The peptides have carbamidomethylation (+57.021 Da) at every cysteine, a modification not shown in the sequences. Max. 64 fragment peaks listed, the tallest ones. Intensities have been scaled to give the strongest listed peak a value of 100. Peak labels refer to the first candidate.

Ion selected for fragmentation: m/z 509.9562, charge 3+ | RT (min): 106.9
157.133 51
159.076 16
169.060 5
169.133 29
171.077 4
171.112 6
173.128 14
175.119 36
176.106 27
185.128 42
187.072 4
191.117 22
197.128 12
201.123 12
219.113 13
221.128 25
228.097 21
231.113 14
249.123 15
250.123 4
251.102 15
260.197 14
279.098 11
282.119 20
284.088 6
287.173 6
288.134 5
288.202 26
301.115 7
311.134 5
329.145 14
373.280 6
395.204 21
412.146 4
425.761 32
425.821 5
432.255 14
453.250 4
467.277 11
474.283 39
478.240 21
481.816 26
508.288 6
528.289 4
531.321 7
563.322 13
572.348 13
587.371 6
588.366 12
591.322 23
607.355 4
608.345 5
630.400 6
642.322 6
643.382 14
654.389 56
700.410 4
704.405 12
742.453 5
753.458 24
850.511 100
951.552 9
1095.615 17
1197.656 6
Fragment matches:
157.133: a2
185.128: b2
260.197: y2
282.119: GSH internal
373.280: y3
395.204: GSHI internal
425.761: y8 2+
467.277: y9-H2O 2+
478.240: PVGSH internal
591.322: PVGSHI internal
654.389: y6
753.458: y7
850.511: y8
951.552: y9
1095.615: y11
Match: IAFTGSTPVGSHILK, probability 99%
Modified residues: none
Calculated mass: 1526.8457 Da
Intensity explained: 43%
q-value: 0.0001
Stretches of unproven order: I1-A2, F3-T4, G5-S6, G10-H12, L14-K15

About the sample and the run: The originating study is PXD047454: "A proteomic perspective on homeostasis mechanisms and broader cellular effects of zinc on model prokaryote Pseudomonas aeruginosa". Sample organism: Pseudomonas aeruginosa PAO1. Proteomic study of how zinc availability affects Pseudomonas aeruginosa, comparing cultures grown in M9 minimal medium with or without 14.2 µM added Zn2+. Strain MPAO1 and a cntM knockout unable to make the zinc-complexing metabolite pseudopaline were used, with biological triplicates analysed by both DDA and DIA. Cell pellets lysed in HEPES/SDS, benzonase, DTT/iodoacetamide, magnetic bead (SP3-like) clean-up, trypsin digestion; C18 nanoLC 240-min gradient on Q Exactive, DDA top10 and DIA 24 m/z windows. Recorded for this sample: material: cells; medium: M9 minimal medium; time: 16 h (mid-log phase). Proteins were cut into peptides with trypsin. The instrument was Q Exactive.